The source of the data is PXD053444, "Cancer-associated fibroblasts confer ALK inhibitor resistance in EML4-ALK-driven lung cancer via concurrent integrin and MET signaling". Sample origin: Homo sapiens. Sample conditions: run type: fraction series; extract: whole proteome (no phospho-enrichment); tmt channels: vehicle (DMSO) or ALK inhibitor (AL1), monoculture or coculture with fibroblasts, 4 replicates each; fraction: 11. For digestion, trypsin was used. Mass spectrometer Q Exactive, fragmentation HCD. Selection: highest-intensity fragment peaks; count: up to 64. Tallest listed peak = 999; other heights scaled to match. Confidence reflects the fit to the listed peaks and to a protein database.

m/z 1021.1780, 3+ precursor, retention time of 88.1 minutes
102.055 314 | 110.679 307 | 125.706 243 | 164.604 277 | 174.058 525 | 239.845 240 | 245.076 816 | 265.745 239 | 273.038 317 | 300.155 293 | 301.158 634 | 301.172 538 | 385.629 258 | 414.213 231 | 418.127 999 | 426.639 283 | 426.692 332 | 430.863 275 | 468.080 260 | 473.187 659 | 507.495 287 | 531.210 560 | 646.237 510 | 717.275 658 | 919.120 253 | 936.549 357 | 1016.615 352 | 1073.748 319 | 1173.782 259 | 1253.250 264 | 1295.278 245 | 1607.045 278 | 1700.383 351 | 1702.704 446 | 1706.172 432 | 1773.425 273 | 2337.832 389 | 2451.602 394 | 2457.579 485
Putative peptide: (+42.01)-MEDLDALLSDLETTTSHMPRSGAPK(+304.21)
Confidence: 90%
Not ruled out: n/a
Formula: C123[13C]7H214N32[15N]2O46S2
Calculated monoisotopic mass: 3060.5068 Da
Source protein: Transforming growth factor beta-1-induced transcript 1 protein (TGFB1I1, O43294)
Neutral mass: 3060.512 Da
Order not shown by the fragments: E2-D3, L7-M18, P19-K25
Fragment ions:
418.127 → b3
473.187 → internal-EDLD
717.275 → b6
531.210 → b4
174.058 → b1
646.237 → b5
1016.615 → y7
102.055 → imm E
300.155 → internal-LDA